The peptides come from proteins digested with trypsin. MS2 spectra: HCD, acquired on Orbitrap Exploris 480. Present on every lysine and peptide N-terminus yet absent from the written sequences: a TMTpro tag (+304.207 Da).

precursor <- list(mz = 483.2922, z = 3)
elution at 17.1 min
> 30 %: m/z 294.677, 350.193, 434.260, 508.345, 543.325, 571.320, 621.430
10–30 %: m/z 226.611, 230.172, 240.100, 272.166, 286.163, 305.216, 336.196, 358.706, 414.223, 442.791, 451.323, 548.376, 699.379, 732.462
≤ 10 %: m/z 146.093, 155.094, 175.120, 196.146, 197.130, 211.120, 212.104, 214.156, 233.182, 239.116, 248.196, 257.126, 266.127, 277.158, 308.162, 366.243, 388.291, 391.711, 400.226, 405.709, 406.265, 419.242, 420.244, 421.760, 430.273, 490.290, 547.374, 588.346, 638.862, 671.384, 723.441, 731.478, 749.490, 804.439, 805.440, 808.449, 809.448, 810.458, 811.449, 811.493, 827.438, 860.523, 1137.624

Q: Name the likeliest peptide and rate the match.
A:
* EHQQLGK [99%]

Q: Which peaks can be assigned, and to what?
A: 451.323 (y1) | 508.345 (y2) | 621.430 (y3) | 749.490 (y4) | 434.260 (b1) | 571.320 (b2) | 286.163 (b2++) | 699.379 (b3) | 350.193 (b3++) | 827.438 (b4) | 414.223 (b4++) | 731.478 (y4-H2O) | 732.462 (y4-NH3) | 860.523 (y5-NH3) | 277.158 (b2-H2O++) | 405.709 (b4-NH3++) | 406.265 (a1) | 543.325 (a2) | 671.384 (a3) | 257.126 (internal-QQ) | 266.127 (internal-HQ) | 305.216 (intact tag)

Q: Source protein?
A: Citramalyl-CoA lyase, mitochondrial (Clybl, Q8R4N0), residues 301 to 307 (shared; other genes: 1).

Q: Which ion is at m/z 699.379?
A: Assignment for m/z 699.379: b3, i.e. the first 3 residues (EHQ), charge 1+.

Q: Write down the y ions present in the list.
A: y1, y2, y3 and y4.

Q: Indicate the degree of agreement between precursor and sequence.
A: Compared with the calculated m/z (483.2886), the error amounts to +7.4 ppm.